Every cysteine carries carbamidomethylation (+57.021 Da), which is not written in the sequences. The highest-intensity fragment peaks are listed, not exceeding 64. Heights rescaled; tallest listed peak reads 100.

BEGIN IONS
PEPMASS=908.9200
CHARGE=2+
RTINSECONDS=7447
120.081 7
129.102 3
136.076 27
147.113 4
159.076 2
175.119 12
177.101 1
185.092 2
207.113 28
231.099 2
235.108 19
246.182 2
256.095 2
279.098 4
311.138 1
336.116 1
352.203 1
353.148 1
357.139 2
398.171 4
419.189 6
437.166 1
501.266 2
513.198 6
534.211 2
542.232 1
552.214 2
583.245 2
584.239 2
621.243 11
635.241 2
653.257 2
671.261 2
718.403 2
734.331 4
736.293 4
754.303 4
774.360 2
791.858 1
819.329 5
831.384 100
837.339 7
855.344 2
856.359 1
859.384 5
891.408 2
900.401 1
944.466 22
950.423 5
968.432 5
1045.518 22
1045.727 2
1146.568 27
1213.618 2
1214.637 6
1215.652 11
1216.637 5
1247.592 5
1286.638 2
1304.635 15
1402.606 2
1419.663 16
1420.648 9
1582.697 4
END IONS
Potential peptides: {"SFYN(deam)GTTTLPISDEDR": 0.99}
Theoretical neutral mass: 1815.8163 Da; Bonds covered: 12 of 15; From protein: GMP synthase [glutamine-hydrolyzing] (GMPS, P49915); Protein positions: 302-317; Organism: Homo sapiens; Neutral mass: 1815.825 Da
Identified fragments: {"F immonium": 120.08, "Y immonium": 136.08, "internal GT": 159.08, "y1": 175.12, "a2": 207.11, "b2": 235.11, "internal YN(deam)": 279.10, "internal FY": 311.14, "internal YN(deam)G": 336.12, "b3": 398.17, "y3": 419.19, "internal YN(deam)GT": 437.17, "b4": 513.20, "y4": 534.21, "b5-H2O": 552.21, "y5": 621.24, "b6-H2O": 653.26, "b6": 671.26, "y6": 734.33, "b7-H2O": 754.30, "y14^2+": 791.86, "y7": 831.38, "b8-H2O": 855.34, "precursor-NH3^2+": 900.40, "y8": 944.47, "b9-H2O": 968.43, "y9": 1045.52, "y10": 1146.57, "y12-H2O": 1286.64, "y12": 1304.64, "y13": 1419.66}

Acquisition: Species: Homo sapiens. Experimental condition: strain: MCF7; material: cell line. Peptides were fragmented with HCD.